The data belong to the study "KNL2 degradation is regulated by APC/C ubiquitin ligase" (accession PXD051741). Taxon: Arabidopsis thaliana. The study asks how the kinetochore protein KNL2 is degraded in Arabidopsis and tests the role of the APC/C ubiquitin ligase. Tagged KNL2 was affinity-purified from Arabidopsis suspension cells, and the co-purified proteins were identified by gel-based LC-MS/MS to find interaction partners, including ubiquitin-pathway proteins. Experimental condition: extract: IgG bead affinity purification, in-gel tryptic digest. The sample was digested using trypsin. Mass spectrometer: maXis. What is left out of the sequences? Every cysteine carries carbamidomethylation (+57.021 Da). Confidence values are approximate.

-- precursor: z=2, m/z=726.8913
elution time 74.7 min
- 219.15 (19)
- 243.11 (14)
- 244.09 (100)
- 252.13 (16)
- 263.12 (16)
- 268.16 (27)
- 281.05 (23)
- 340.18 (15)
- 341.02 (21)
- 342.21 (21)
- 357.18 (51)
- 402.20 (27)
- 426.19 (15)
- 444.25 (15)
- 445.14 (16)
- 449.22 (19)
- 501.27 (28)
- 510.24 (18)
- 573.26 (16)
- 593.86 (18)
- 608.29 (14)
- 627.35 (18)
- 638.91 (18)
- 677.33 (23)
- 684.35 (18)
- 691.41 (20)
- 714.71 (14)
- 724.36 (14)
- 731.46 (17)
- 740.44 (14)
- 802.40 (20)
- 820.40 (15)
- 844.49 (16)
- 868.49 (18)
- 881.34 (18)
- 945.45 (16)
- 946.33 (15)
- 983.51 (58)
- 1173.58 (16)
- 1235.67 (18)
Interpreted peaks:
627.35	y5
740.44	y6 +L
868.49	y7 +Q
983.51	y8 +D
244.09	b2 +DQ
357.18	b3 +L
Matches:
#1 DQLLDQLSFFVK	confident
Modifications: none | Bond coverage: 6 of 11 | Measured neutral mass: 1451.768 Da